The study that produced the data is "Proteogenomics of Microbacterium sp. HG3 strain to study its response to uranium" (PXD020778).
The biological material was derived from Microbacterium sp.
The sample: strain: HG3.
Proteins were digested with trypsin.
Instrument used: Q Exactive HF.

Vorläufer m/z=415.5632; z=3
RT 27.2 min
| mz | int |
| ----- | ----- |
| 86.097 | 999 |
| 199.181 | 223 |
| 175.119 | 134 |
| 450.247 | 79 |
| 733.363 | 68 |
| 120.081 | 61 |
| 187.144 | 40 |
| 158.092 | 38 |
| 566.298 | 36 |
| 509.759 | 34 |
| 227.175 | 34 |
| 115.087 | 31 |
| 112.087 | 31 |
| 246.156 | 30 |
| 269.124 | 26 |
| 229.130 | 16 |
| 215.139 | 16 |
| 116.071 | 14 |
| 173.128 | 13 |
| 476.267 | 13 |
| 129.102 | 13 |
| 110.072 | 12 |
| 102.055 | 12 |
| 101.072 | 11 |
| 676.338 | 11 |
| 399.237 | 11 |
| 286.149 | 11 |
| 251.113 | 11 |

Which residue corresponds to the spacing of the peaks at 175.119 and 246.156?
Observed 71.037, residue mass 71.037, matched to alanine (A).

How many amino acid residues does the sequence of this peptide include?
11 amino acid residues.

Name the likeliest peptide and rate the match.
  LLERGPEGFAR | secure, 99%

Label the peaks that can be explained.
y1 (175.12) | y2 (246.16) | y4 (450.25) | y6 (676.34) | y7 (733.36) | y9++ (509.76) | y10++ (566.30) | b2 (227.18) | y1-NH3 (158.09) | y2-NH3 (229.13) | a2 (199.18) | internal ER (286.15) | internal LER (399.24) | imm. L/I (86.10) | imm. E (102.06) | imm. R-NH3 (112.09) | imm. F (120.08)

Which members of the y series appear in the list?
y1, y2, y4, y6, y7, y9 and y10.

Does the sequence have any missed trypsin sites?
1: after R4.